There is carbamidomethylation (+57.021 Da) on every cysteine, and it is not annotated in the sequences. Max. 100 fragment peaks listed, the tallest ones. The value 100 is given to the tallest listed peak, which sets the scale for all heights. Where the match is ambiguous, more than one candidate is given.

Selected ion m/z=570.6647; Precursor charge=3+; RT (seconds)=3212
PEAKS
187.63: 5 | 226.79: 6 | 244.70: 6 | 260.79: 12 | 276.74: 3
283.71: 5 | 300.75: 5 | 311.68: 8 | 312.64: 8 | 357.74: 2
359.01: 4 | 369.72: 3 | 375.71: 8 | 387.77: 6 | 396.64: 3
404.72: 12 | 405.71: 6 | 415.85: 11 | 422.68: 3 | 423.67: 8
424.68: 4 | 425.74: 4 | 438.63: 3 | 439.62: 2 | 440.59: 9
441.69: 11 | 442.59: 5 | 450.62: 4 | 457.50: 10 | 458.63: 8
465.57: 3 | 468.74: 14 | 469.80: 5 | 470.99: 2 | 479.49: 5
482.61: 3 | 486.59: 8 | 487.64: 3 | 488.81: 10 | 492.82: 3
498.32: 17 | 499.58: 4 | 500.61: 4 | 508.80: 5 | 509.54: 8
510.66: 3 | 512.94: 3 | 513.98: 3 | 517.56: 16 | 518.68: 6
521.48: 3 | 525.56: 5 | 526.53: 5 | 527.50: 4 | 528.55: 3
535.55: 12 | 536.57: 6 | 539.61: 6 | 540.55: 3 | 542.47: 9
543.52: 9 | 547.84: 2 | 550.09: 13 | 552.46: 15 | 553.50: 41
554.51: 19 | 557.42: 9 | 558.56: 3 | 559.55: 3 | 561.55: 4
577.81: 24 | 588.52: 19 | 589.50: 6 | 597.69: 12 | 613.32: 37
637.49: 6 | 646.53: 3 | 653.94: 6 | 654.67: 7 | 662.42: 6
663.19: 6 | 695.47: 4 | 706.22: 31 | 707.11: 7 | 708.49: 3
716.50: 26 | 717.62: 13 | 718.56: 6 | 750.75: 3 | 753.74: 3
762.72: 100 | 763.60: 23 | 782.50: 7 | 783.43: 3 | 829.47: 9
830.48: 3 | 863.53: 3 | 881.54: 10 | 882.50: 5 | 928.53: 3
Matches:
1. SVLSVAPQVIQAIQEK (very high, 99%)
Chemical formula: C76H132N20O24 | Monoisotopic mass: 1708.9723 Da | Precursor mass error: -0.0 ppm | Observed mass: 1708.972 Da
Assignments: y14++ at 762.72, y11++ at 613.32, y13++ at 706.22, y6 at 716.50, y10++ at 577.81, y5 at 588.52, y4 at 517.56, y6 isotope at 717.62, b12++ at 597.69, b9++ at 441.69, b9 at 881.54, b6 at 557.42, y7 at 829.47, b5 at 486.59, y5 isotope at 589.50, y4 isotope at 518.68, b9 isotope at 882.50, y7 isotope at 830.48, b6 isotope at 558.56, b5 isotope at 487.64

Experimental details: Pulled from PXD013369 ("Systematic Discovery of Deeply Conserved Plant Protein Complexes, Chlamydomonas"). The sample is from Chlamydomonas reinhardtii. Experimental condition: run type: fraction series; material: whole cells; fraction: 50. For digestion, trypsin was used. Fragmented by CID. Expect fragment mass errors of up to 0.5 m/z.